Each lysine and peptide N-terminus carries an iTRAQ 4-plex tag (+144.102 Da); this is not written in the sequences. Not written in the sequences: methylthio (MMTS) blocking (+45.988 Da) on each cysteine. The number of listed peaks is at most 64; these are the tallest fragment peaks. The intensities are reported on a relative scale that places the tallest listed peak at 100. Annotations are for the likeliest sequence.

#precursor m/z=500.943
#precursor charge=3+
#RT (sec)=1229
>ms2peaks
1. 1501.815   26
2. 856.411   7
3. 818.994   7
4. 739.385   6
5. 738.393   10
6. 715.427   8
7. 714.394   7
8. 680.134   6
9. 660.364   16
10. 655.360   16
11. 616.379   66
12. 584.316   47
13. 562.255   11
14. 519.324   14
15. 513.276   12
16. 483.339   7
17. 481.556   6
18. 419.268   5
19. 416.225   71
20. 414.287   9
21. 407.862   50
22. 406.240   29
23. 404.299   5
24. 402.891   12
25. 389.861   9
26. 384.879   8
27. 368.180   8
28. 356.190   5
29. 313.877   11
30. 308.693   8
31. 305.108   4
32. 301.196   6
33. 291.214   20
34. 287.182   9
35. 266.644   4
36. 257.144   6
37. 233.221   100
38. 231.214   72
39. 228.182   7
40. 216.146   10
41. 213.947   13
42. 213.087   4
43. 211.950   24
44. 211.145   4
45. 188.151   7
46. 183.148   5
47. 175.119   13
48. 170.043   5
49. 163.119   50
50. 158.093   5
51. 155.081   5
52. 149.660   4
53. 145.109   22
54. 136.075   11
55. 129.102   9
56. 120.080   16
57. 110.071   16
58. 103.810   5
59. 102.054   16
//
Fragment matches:
- y2 +KD, 406.24
- y3 +L, 519.32
- y4 +P, 616.38
- y4++, 308.69
- b1 +A, 216.15
- b2 +A, 287.18
- b3 +E, 416.23
- b4 +P, 513.28
- b5 +A, 584.32
- b6 +A, 655.36
- b7-H2O, 738.39
- a1, 188.15
- int(PLK), 483.34
- imm(E), 102.05
- cleaved tag, 145.11
Best hit: AAEPAATEPLKD
How sure: very high, 99%
Other contenders: -
Mods: only the fixed ones
Elemental formula: C60[13C]6H109N15[15N]2O22
Calculated monoisotopic mass: 1499.8075 Da
Observed mass: 1499.807 Da
Cleavage: one end was not made by the enzyme

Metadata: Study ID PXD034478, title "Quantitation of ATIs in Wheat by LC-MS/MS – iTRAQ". The study covers Triticum aestivum and Triticum turgidum subsp. durum. Recorded for this sample: material: wholemeal flour (grain); extract: total extractable protein (50% 1-propanol, Tris-HCl, DTT), tryptic peptides; itraq mix: control cultivar (114, 116) and ATI-silenced line (115, 117). Proteolysis: trypsin. Instrument: Q Exactive HF.